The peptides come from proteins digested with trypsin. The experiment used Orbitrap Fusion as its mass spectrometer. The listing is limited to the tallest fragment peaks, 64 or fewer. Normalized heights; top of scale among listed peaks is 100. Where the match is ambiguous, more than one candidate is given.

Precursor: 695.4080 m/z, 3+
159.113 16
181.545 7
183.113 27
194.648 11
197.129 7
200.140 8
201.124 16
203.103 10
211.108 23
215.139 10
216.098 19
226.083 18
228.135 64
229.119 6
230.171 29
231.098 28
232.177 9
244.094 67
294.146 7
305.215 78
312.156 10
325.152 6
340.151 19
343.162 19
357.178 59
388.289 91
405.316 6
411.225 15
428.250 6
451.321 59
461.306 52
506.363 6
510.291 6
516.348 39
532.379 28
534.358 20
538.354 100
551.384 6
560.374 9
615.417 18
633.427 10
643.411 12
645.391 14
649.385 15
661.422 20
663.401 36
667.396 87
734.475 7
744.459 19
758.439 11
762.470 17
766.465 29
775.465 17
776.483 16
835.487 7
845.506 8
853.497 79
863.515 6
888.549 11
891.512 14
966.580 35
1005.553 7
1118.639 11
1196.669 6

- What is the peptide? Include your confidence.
  INEVK[+304.2071]TEISVESK[+304.2071]
ID confidence: 99%

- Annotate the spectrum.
  451.321 y1
538.354 y2
667.396 y3
766.465 y4
853.497 y5
966.580 y6
1196.669 y8
228.135 b2
357.178 b3
888.549 b5
1118.639 b7
649.385 y3-H2O
835.487 y5-H2O
211.108 b2-NH3
340.151 b3-NH3
200.140 a2
183.113 internal IS-H2O
201.124 internal IS
203.103 internal TE-CO
216.098 internal NE-CO
226.083 internal NE-H2O
229.119 internal EV
231.098 internal TE
244.094 internal NE
325.152 internal NEV-H2O
343.162 internal NEV
506.363 internal K[+304.2071]T-CO
516.348 internal K[+304.2071]T-H2O
532.379 internal VK[+304.2071]
534.358 internal K[+304.2071]T
615.417 internal VK[+304.2071]T-H2O
633.427 internal VK[+304.2071]T
643.411 internal EVK[+304.2071]-H2O
645.391 internal K[+304.2071]TE-H2O
661.422 internal EVK[+304.2071]
663.401 internal K[+304.2071]TE
762.470 internal EVK[+304.2071]T
775.465 internal NEVK[+304.2071]
776.483 internal K[+304.2071]TEI
305.215 whole tag

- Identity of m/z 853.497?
  That peak, m/z 853.497, is y5: the last 5 residues (SVESK), charge 1+.

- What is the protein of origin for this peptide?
  Twinfilin-2 (Twf2, Q9Z0P5), residues 159 to 171.